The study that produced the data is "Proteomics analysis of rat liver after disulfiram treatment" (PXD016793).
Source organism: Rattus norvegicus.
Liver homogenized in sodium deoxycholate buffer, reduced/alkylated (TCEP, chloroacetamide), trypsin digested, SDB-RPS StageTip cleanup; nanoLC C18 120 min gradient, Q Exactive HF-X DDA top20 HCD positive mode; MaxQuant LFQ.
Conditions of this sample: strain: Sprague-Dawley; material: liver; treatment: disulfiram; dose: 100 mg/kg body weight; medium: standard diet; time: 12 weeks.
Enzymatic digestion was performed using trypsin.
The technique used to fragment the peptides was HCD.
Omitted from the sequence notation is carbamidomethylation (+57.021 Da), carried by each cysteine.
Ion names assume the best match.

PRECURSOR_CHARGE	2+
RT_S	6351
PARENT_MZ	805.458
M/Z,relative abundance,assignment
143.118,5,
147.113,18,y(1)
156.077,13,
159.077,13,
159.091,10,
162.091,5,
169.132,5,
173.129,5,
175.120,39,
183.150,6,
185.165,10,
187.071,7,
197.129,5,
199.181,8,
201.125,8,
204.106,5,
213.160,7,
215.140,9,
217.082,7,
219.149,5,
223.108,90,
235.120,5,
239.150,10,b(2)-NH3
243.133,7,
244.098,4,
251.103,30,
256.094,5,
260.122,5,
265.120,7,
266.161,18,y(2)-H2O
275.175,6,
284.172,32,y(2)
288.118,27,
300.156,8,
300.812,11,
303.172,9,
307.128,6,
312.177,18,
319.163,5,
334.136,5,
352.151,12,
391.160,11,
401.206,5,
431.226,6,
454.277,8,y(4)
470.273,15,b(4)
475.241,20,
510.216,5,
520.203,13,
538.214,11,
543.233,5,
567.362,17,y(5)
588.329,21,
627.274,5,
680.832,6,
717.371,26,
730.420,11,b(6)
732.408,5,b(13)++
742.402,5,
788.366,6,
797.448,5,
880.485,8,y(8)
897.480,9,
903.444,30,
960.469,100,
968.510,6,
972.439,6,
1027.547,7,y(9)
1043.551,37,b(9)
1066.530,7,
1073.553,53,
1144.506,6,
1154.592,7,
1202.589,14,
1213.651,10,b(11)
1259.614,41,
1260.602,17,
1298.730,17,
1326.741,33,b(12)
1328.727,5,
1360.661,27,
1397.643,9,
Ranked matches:
1. VRVDLFPTDIGLHK [confident, 99%]
Chemical formula: C74H120N20O20
Explained intensity: 20%
Bonds covered: 8 of 13
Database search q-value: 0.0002
From protein: Protein-glutamine gamma-glutamyltransferase 2 (Tgm2, Q9WVJ6)
Protein positions: 649-662
Protein's organism: Rattus norvegicus
Residues the ladder does not order: V1-D4, P7-D9